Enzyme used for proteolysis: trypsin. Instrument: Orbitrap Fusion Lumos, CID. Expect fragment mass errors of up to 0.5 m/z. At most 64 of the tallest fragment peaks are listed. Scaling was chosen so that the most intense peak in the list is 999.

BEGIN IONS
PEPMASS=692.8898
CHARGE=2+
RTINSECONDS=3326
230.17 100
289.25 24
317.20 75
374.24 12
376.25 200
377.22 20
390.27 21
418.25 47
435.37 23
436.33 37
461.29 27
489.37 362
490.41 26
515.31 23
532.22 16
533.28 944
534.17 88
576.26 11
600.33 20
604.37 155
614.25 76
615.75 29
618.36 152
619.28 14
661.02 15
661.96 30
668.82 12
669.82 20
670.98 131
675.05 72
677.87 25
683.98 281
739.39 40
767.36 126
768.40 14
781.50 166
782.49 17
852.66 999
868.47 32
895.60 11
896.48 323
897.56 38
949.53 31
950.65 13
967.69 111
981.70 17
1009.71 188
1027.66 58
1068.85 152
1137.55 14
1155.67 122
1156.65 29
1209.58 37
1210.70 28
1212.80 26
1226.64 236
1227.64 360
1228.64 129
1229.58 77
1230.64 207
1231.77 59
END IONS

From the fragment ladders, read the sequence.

The neutral mass calculated from the precursor m/z 692.8898 and charge 2+ is 1383.765 Da.

y series, C-terminal residue first, counted from water plus a proton (19.018):
y1 376.25: +357.23 = K(+229.16)
y2 489.37: +113.12 = L/I
y3 618.36: +128.99 = E
y4 781.50: +163.14 = Y
y5 852.66: +71.16 = A
y6 967.69: +115.03 = D
What remains between the final y ion and the whole peptide (MH+)? 417.08 = perhaps G + M, or S + T, after taking off the terminal +229.16 (order unknown)

The b series goes from the N-terminus, and its starting value is a proton (1.007):
b1 317.20: +316.19 = S with the terminal +229.16
b2 418.25: +101.05 = T
b3 533.28: +115.03 = D
b4 604.37: +71.09 = A
b5 767.36: +162.99 = Y
b6 896.48: +129.12 = E
b7 1009.71: +113.23 = L/I
The gap from the last b ion to the whole peptide (MH+, less water) is 357.05, which corresponds to K(+229.16)

We match the spectrum to [+229.1629]-STDAYELK[+229.1629], calculated mass 1383.765 Da. Note that the steps do not separate L from I.

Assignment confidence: 0.99
Explained peaks: 852.66: y5; 533.28: b3; 489.37: y2; 896.48: b6; 683.98: p-H2O²⁺; 376.25: y1; 1009.71: b7; 781.50: y4; 604.37: b4; 618.36: y3; 767.36: b5; 967.69: y6; 534.17: b3 13C; 317.20: b1; 418.25: b2; 739.39: a5; 897.56: b6 13C; 868.47: a6; 949.53: y6-H2O; 490.41: y2 13C; 289.25: a1; 515.31: b3-H2O; 390.27: a2; 600.33: y3-H2O; 377.22: y1 13C; 782.49: y4 13C; 768.40: b5 13C; 619.28: y3 13C; 950.65: y6-H2O 13C